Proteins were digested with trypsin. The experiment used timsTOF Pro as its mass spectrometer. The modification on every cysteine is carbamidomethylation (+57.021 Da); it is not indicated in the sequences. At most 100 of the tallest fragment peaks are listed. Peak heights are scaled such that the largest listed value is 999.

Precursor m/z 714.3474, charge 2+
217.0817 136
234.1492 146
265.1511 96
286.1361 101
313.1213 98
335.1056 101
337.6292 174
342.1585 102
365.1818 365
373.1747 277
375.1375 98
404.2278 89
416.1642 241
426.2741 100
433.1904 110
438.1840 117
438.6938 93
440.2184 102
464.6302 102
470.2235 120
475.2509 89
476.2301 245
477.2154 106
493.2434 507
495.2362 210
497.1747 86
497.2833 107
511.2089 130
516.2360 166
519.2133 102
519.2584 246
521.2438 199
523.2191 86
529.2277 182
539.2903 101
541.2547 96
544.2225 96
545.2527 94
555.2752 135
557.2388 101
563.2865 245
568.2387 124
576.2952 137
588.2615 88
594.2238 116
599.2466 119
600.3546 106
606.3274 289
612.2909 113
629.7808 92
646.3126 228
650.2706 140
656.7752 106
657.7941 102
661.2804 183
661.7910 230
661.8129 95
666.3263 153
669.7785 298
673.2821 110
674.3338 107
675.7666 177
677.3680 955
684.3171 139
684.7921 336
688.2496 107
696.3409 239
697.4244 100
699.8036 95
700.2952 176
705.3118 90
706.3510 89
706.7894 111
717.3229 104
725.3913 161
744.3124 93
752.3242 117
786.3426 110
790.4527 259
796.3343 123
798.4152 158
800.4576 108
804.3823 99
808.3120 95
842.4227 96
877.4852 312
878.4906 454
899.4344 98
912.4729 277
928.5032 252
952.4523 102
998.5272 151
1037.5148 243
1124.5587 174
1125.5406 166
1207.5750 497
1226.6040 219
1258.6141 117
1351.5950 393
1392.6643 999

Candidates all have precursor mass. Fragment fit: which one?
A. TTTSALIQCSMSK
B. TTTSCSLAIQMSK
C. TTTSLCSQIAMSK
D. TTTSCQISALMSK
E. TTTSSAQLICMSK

B (TTTSCSLAIQMSK). Matching b and y ions: 5 for A, 10 for B, 6 for C, 6 for D and 6 for E.

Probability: 99%
Peak labels: 234.15 = y2+ | 286.14 = b3-H2O+ | 335.11 = internal SCS | 365.18 = y3+ | 373.17 = b4-H2O+ | 426.27 = internal LAIQ | 493.24 = y4+ | 519.26 = y9++ | 606.33 = y5+ | 677.37 = y6+ | 790.45 = y7+ | 877.49 = y8+ | 1037.51 = y9+ | 1124.56 = y10+ | 1207.58 = y11-H2O+